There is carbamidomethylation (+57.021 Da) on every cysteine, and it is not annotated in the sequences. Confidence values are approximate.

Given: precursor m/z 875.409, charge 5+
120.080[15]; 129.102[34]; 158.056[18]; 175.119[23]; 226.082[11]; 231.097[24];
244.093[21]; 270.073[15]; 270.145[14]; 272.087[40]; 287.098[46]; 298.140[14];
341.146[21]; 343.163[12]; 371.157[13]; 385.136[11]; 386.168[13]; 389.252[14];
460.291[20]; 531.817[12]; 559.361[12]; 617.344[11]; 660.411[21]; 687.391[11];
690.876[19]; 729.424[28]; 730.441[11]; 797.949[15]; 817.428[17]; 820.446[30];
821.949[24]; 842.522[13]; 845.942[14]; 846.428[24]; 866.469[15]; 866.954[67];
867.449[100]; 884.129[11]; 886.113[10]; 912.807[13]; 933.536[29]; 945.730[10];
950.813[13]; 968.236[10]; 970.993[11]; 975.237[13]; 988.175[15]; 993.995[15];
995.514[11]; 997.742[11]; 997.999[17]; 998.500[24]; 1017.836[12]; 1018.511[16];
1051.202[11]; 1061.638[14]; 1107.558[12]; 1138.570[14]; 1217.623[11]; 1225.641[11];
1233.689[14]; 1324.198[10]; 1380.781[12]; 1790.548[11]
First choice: (carb)-NEVTEFAKTCVADESAENCDKSLHTLFGDKLCTVATLR - 90%
Modifications: carbamylation on the N-terminus; Share of listed intensity explained: 32%; Protein match: Albumin (ALB, P02768); Residues: 68-105; Protein's organism: Homo sapiens; Measured neutral mass: 4372.009 Da
Peak annotations: 120.080 Imm-F | 158.056 b1 | 175.119 y1 | 270.073 b2-NH3 | 287.098 b2 | 386.168 b3 | 389.252 y3 | 460.291 y4 | 559.361 y5 | 617.344 y11 2+ | 660.411 y6 | 687.391 y18 3+ | 690.876 y12 2+ | 797.949 y14 2+ | 820.446 y7 | 866.469 y15 2+ | 912.807 y24 3+ | 933.536 y8 | 1017.836 y27 3+ | 1061.638 y9 | 1233.689 y11

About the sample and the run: Organism: Homo sapiens. The sample: clinical group: histologically normal; time: fetal; material: gut; extract: basic reversed-phase peptide fractionation; method: basic reversed-phase fractionation, LTQ Orbitrap Elite; fraction: 15. How were the ions fragmented? By HCD.